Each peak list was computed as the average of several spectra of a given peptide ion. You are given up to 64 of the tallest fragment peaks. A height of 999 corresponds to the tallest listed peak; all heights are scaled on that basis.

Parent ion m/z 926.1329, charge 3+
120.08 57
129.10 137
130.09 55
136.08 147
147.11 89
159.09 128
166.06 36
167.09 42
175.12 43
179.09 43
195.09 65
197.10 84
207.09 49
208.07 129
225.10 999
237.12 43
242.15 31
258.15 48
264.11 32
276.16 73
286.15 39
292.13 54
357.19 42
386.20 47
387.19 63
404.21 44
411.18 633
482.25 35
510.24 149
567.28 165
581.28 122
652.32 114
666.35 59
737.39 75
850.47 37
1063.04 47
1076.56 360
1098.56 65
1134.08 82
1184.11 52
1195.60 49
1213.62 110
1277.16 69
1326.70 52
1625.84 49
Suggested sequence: SHWVAAWNAQGEILHPEIAVYQEK (prob. 99%)
Modified residues: none; Calculated mass: 2775.3769 Da; Share of listed intensity explained: 88%; Bond coverage: 16 of 23; Residues the ladder does not order: S1-H2, W7-Q10, G11-I13, P16-E17
Peaks accounted for:
120.08 57 unassigned
129.10 137 y1-H2O
130.09 55 y1-NH3
136.08 147 Y immonium
147.11 89 y1
159.09 128 W immonium
166.06 36 unassigned
167.09 42 unassigned
175.12 43 unassigned
179.09 43 unassigned
195.09 65 unassigned
197.10 84 a2
207.09 49 b2-H2O
208.07 129 unassigned
225.10 999 b2
237.12 43 unassigned
242.15 31 internal VAA
258.15 48 y2-H2O
264.11 32 unassigned
276.16 73 y2
286.15 39 internal WV
292.13 54 internal YQ
357.19 42 internal WVA
386.20 47 y3-H2O
387.19 63 y3-NH3
404.21 44 y3
411.18 633 b3
482.25 35 a4
510.24 149 b4
567.28 165 y4
581.28 122 b5
652.32 114 b6
666.35 59 y5
737.39 75 y6
850.47 37 y7
1063.04 47 y18 2+
1076.56 360 y9
1098.56 65 y19 2+
1134.08 82 y20 2+
1184.11 52 unassigned
1195.60 49 y10-H2O
1213.62 110 y10
1277.16 69 unassigned
1326.70 52 y11
1625.84 49 y14

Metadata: The sample under study is from Escherichia coli. Dissociation method: HCD.